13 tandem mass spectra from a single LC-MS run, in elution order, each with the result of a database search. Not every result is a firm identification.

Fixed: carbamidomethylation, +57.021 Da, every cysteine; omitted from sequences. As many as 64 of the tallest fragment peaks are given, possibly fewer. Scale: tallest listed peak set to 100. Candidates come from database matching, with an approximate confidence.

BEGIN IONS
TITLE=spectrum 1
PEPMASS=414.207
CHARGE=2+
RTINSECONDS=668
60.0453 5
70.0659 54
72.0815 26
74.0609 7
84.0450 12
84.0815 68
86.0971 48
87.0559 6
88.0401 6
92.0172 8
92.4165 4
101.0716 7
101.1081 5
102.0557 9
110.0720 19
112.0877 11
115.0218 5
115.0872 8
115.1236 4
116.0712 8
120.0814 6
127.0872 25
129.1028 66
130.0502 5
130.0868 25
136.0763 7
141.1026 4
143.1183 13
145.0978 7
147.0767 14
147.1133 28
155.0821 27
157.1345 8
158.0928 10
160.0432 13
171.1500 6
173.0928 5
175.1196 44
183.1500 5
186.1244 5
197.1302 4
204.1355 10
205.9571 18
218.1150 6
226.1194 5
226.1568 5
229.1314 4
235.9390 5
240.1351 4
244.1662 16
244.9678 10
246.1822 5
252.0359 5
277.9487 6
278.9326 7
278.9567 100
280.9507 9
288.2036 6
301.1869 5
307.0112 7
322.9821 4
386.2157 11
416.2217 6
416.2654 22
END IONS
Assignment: GPASEPNR (more likely than not)
Interpreted peaks: 175.1196 = y1 | 386.2157 = y3 | 155.0821 = b2 | 226.1194 = b3 | 158.0928 = y1-NH3 | 127.0872 = a2 | 60.0453 = imm. S | 70.0659 = imm. P | 84.0450 = imm. E-H2O | 87.0559 = imm. N | 102.0557 = imm. E | 112.0877 = imm. R-NH3

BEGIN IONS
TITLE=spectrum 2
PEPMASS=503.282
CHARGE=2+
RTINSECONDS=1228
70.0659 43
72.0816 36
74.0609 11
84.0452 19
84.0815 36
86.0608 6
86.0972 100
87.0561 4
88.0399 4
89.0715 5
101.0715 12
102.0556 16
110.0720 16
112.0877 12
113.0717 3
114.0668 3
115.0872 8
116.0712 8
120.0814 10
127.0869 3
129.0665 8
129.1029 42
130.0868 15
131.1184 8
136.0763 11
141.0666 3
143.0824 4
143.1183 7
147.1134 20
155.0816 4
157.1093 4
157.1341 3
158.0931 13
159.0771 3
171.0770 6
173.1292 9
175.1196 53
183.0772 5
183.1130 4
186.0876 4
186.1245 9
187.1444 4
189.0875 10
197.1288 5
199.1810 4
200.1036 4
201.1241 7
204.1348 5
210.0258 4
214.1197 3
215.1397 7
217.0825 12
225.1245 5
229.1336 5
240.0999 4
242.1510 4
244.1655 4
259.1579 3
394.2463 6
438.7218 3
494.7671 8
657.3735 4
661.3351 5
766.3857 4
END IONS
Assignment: RFVEEVAR (highly likely)
Interpreted peaks: 175.1196 = y1 | 661.3351 = b5 | 157.1093 = y1-H2O | 158.0931 = y1-NH3 | 229.1336 = y2-NH3 | 494.7671 = precursor-NH3^2 | 72.0816 = imm. V | 84.0452 = imm. E-H2O | 102.0556 = imm. E | 112.0877 = imm. R-NH3 | 120.0814 = imm. F

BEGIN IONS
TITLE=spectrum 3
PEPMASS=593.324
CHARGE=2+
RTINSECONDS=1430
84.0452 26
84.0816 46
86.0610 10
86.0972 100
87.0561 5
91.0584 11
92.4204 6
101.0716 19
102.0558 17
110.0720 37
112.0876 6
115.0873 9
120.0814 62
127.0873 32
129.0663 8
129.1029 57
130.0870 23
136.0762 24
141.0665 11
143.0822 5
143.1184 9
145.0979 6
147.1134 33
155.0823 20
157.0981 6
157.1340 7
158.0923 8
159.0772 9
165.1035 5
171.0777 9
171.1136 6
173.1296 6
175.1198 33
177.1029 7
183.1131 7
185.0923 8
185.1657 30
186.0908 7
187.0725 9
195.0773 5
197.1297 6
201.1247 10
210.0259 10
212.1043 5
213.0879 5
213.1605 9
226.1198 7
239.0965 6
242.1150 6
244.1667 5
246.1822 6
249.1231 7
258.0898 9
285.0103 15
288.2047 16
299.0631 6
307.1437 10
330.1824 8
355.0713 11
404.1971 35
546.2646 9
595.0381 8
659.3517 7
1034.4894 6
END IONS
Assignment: IVGPSGTAVPCK (more likely than not)
Interpreted peaks: 147.1134 = y1 | 307.1437 = y2 | 404.1971 = y3 | 213.1605 = b2 | 129.1029 = y1-H2O | 130.0870 = y1-NH3 | 185.1657 = a2 | 242.1150 = internal GPS | 84.0816 = imm. K-NH3 | 86.0972 = imm. L/I

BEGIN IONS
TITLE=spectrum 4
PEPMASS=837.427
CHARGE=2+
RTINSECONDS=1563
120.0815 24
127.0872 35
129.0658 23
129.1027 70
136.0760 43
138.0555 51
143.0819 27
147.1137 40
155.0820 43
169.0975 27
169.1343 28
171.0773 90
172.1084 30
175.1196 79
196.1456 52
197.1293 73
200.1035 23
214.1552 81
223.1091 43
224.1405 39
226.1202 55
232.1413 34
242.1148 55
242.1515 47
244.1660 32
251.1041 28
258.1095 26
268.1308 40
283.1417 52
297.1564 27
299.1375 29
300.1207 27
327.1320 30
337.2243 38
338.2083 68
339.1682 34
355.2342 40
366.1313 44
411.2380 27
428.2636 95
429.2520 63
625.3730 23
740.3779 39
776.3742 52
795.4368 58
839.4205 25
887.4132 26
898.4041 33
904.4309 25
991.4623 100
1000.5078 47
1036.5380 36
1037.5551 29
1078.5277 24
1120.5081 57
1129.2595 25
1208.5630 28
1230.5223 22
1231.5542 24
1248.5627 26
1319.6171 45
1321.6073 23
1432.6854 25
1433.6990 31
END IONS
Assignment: QLLAQESQCSTPVGR (almost certain)
Interpreted peaks: 175.1196 = y1 | 232.1413 = y2 | 428.2636 = y4 | 776.3742 = y7 | 904.4309 = y8 | 991.4623 = y9 | 1120.5081 = y10 | 1248.5627 = y11 | 1319.6171 = y12 | 1432.6854 = y13 | 242.1515 = b2 | 355.2342 = b3 | 411.2380 = y4-NH3 | 887.4132 = y8-NH3 | 1231.5542 = y11-NH3 | 224.1405 = b2-H2O | 337.2243 = b3-H2O | 338.2083 = b3-NH3 | 214.1552 = a2 | 1433.6990 = y13+i

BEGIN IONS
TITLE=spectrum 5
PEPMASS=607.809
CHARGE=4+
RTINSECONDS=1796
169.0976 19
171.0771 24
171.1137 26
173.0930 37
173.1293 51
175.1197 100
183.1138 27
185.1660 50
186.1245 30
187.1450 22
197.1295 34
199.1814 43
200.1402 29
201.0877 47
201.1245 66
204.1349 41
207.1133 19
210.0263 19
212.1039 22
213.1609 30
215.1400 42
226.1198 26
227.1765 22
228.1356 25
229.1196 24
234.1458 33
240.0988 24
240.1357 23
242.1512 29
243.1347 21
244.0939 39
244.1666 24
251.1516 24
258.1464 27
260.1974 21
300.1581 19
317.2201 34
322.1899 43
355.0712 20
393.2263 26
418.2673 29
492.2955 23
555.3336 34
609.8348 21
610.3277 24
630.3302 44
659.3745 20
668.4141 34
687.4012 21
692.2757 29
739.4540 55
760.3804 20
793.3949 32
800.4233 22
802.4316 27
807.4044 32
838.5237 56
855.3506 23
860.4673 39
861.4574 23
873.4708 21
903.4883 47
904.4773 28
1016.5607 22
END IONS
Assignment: QQNSHGGYSSTQDTVVALHALSK (highly likely)
Interpreted peaks: 234.1458 = y2 | 418.2673 = y4 | 555.3336 = y5 | 668.4141 = y6 | 739.4540 = y7 | 838.5237 = y8 | 860.4673 = y16^2 | 201.1245 = y4-NH3^2 | 240.0988 = b2-NH3 | 692.2757 = b7-NH3 | 855.3506 = b8-NH3

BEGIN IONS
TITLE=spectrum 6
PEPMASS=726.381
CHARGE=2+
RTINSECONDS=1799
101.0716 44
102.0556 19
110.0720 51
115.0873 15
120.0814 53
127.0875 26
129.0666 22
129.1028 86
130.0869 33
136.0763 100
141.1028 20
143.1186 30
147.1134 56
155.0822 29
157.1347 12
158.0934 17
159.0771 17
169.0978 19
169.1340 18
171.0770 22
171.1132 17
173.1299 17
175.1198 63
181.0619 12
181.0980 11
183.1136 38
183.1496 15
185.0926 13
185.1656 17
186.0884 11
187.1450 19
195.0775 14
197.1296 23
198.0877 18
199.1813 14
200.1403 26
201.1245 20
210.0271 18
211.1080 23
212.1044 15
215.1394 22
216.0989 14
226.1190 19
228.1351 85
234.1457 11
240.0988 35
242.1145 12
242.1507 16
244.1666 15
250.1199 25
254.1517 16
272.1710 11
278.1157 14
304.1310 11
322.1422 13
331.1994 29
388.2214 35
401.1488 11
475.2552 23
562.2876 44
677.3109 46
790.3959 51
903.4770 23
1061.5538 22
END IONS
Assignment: INYGTIIDSSGPSK (almost certain)
Interpreted peaks: 147.1134 = y1 | 234.1457 = y2 | 331.1994 = y3 | 388.2214 = y4 | 475.2552 = y5 | 562.2876 = y6 | 677.3109 = y7 | 790.3959 = y8 | 903.4770 = y9 | 1061.5538 = y11 | 228.1351 = b2 | 129.1028 = y1-H2O | 130.0869 = y1-NH3 | 211.1080 = b2-NH3 | 200.1403 = a2 | 242.1145 = internal SGP | 304.1310 = internal YGT-H2O | 322.1422 = internal YGT | 136.0763 = imm. Y

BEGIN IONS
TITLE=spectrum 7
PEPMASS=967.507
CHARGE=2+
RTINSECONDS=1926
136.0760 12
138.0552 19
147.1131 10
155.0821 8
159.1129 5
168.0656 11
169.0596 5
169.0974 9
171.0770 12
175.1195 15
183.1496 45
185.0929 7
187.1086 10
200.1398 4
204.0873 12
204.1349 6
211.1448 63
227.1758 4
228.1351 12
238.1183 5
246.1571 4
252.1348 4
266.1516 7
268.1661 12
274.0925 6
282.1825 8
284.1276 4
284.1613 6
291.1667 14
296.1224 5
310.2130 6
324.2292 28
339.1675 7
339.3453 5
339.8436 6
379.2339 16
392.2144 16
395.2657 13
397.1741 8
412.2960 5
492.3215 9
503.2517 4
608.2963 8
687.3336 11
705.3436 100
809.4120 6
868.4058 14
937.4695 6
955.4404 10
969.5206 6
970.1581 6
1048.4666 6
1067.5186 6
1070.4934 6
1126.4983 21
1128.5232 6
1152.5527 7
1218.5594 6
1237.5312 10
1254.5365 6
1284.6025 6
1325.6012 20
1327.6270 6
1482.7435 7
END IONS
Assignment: VSVPLIAQGNSYPSETSGK (almost certain)
Interpreted peaks: 147.1131 = y1 | 204.1349 = y2 | 291.1667 = y3 | 392.2144 = y4 | 608.2963 = y6 | 705.3436 = y7 | 868.4058 = y8 | 955.4404 = y9 | 1126.4983 = y11 | 1325.6012 = y13 | 187.1086 = b2 | 503.2517 = y5-H2O | 687.3336 = y7-H2O | 1237.5312 = y12-NH3 | 169.0974 = b2-H2O | 268.1661 = b3-H2O | 159.1129 = a2 | 266.1516 = internal SVP-H2O | 284.1613 = internal SVP | 310.2130 = internal VPL | 324.2292 = internal PLI | 395.2657 = internal PLIA | 136.0760 = imm. Y

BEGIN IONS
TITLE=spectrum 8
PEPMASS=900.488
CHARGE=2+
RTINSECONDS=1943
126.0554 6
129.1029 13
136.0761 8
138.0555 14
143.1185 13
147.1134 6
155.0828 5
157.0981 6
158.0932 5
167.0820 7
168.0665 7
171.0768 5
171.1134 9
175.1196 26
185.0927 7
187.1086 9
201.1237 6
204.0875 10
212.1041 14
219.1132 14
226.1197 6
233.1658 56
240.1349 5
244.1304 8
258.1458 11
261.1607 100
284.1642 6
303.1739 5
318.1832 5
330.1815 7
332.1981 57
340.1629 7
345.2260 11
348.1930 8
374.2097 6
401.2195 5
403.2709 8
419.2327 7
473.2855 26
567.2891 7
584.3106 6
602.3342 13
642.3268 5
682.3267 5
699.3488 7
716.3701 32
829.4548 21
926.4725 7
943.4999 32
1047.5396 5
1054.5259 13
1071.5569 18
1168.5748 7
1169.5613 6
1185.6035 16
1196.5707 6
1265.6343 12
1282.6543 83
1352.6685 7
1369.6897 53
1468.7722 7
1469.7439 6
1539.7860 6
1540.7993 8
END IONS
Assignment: LFAVSPNQNLNEQGLR (almost certain)
Interpreted peaks: 175.1196 = y1 | 345.2260 = y3 | 473.2855 = y4 | 602.3342 = y5 | 716.3701 = y6 | 829.4548 = y7 | 943.4999 = y8 | 1071.5569 = y9 | 1185.6035 = y10 | 1282.6543 = y11 | 1369.6897 = y12 | 1539.7860 = y14 | 261.1607 = b2 | 332.1981 = b3 | 158.0932 = y1-NH3 | 699.3488 = y6-NH3 | 926.4725 = y8-NH3 | 1054.5259 = y9-NH3 | 1168.5748 = y10-NH3 | 1265.6343 = y11-NH3 | 1352.6685 = y12-NH3 | 233.1658 = a2 | 143.1185 = internal AV-CO | 157.0981 = internal SP-CO | 167.0820 = internal SP-H2O | 171.1134 = internal AV | 185.0927 = internal SP | 187.1086 = internal VS | 212.1041 = internal PN | 219.1132 = internal FA | 240.1349 = internal AVS-H2O | 258.1458 = internal AVS | 284.1642 = internal VSP | 318.1832 = internal FAV | 340.1629 = internal PNQ | 567.2891 = internal PNQNL | 1540.7993 = y14+i

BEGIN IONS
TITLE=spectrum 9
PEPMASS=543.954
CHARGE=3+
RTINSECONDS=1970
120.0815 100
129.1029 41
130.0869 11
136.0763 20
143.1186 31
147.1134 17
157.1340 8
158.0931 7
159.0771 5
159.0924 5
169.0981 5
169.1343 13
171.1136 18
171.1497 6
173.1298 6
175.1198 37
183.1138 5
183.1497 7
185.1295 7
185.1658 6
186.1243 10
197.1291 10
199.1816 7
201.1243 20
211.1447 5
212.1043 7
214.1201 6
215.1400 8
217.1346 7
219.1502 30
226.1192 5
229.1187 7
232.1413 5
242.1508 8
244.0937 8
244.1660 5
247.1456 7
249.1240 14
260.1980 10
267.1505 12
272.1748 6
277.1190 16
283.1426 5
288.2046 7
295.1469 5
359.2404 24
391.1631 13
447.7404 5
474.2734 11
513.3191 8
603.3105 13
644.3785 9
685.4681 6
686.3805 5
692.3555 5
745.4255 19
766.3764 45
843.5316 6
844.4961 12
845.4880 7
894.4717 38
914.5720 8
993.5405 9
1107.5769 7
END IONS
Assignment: VFFENVKYEDALR (almost certain)
Interpreted peaks: 175.1198 = y1 | 288.2046 = y2 | 359.2404 = y3 | 474.2734 = y4 | 603.3105 = y5 | 766.3764 = y6 | 894.4717 = y7 | 447.7404 = y7^2 | 993.5405 = y8 | 1107.5769 = y9 | 692.3555 = y11^2 | 247.1456 = b2 | 158.0931 = y1-NH3 | 219.1502 = a2 | 157.1340 = internal AL-CO | 185.1295 = internal AL | 186.1243 = internal NV-CO | 214.1201 = internal NV | 244.0937 = internal EN | 249.1240 = internal FE-CO | 267.1505 = internal FF-CO | 277.1190 = internal FE | 295.1469 = internal FF | 391.1631 = internal FEN | 120.0815 = imm. F | 136.0763 = imm. Y
Further peaks fit a co-eluting peptide: AVASAAAALVLK [z=2] - 147.1134 = y1 | 171.1136 = b2 | 242.1508 = b3 | 260.1980 = y2 | 685.4681 = y7 | 843.5316 = y9 | 914.5720 = y10

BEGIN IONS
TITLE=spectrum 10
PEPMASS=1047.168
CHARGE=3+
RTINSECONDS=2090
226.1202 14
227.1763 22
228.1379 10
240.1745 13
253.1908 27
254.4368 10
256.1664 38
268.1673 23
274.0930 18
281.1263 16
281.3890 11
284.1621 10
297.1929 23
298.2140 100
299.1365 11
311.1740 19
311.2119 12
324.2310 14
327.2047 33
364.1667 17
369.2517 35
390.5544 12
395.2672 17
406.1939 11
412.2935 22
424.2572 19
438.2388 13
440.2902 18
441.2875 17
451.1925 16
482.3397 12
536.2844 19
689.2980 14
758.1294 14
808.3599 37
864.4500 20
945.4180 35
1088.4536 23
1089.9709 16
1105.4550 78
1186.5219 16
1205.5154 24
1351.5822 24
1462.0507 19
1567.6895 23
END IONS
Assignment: LALLAASGPGIYSDDQSEFVCHTQQSGCK (highly likely)
Interpreted peaks: 364.1667 = y3 | 451.1925 = y4 | 808.3599 = y7 | 945.4180 = y8 | 1105.4550 = y9 | 1351.5822 = y11 | 1567.6895 = y13 | 1088.4536 = y18^2 | 298.2140 = b3 | 482.3397 = b5 | 281.1263 = y5-H2O^2 | 689.2980 = y6-H2O | 1186.5219 = y10-H2O | 227.1763 = internal LL | 256.1664 = internal LAA | 268.1673 = internal PGI | 299.1365 = internal SGPG | 369.2517 = internal ALLA

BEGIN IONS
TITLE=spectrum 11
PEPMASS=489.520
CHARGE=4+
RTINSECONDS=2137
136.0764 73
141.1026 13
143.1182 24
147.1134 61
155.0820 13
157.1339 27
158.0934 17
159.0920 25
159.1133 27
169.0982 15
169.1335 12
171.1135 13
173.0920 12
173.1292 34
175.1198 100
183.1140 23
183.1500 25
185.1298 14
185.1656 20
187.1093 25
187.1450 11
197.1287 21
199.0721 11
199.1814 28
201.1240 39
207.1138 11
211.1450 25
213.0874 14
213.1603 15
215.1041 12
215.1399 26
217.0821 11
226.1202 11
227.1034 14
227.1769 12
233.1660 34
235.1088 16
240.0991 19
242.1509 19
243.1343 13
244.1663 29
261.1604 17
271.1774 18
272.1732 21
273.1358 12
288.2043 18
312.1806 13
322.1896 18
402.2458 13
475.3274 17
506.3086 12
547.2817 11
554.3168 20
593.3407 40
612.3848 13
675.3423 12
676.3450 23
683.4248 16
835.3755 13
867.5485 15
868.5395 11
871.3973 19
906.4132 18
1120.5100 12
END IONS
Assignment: ISVDSSELQEALAHSLKK (highly likely)
Interpreted peaks: 147.1134 = y1 | 475.3274 = y4 | 159.1133 = y4^3 | 612.3848 = y5 | 683.4248 = y6 | 867.5485 = y8 | 201.1240 = b2 | 554.3168 = y10-NH3^2 | 183.1140 = b2-H2O | 173.1292 = a2

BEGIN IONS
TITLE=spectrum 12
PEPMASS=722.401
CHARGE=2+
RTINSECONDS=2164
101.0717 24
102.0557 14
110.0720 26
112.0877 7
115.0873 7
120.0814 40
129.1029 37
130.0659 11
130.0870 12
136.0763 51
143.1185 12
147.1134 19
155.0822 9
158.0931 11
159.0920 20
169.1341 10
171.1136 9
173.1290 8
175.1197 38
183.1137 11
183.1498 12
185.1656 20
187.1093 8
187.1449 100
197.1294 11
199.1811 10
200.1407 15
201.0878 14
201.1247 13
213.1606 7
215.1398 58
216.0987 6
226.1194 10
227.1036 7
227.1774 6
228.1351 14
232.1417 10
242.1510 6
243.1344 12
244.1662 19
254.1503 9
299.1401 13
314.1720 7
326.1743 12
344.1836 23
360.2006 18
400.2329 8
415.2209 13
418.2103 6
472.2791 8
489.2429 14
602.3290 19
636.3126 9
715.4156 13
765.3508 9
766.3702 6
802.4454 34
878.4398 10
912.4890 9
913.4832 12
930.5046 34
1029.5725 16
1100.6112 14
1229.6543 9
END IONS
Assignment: TLEAVQSLLEQGR (almost certain)
Interpreted peaks: 175.1197 = y1 | 232.1417 = y2 | 360.2006 = y3 | 489.2429 = y4 | 602.3290 = y5 | 715.4156 = y6 | 802.4454 = y7 | 930.5046 = y8 | 1029.5725 = y9 | 1100.6112 = y10 | 1229.6543 = y11 | 215.1398 = b2 | 344.1836 = b3 | 415.2209 = b4 | 158.0931 = y1-NH3 | 912.4890 = y8-H2O | 913.4832 = y8-NH3 | 197.1294 = b2-H2O | 326.1743 = b3-H2O | 187.1449 = a2 | 143.1185 = internal AV-CO | 171.1136 = internal AV | 173.1290 = internal SL-CO | 183.1137 = internal SL-H2O | 199.1811 = internal LL-CO | 200.1407 = internal VQ-CO | 201.0878 = internal EA | 201.1247 = internal SL | 216.0987 = internal QS | 227.1774 = internal LL | 228.1351 = internal VQ | 243.1344 = internal LE | 314.1720 = internal LEA | 101.0717 = imm. Q | 102.0557 = imm. E | 112.0877 = imm. R-NH3

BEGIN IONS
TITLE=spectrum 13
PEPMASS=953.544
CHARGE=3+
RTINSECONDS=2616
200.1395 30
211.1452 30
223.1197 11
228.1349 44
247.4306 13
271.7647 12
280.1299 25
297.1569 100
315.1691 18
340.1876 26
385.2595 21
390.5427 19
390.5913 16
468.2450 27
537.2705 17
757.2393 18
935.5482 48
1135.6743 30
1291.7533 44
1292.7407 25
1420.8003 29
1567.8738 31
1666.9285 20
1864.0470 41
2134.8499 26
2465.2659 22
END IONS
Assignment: NLSLPLEQTPVVFEGVTVHQATILPR (highly likely)
Interpreted peaks: 385.2595 = y3 | 935.5482 = y8 | 1135.6743 = y10 | 1291.7533 = y12 | 1420.8003 = y13 | 1567.8738 = y14 | 1666.9285 = y15 | 228.1349 = b2 | 315.1691 = b3 | 297.1569 = b3-H2O | 200.1395 = a2 | 211.1452 = internal LP | 340.1876 = internal PLE | 468.2450 = internal PLEQ

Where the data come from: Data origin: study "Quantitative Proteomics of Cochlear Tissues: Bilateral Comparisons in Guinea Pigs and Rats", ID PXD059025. Species listed for the study: Rattus norvegicus and Cavia porcellus. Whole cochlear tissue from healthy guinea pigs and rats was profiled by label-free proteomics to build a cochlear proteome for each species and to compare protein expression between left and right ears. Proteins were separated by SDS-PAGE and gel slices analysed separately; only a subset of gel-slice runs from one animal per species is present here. Protease used: trypsin. Fragmentation was carried out by HCD, with Q Exactive as the instrument.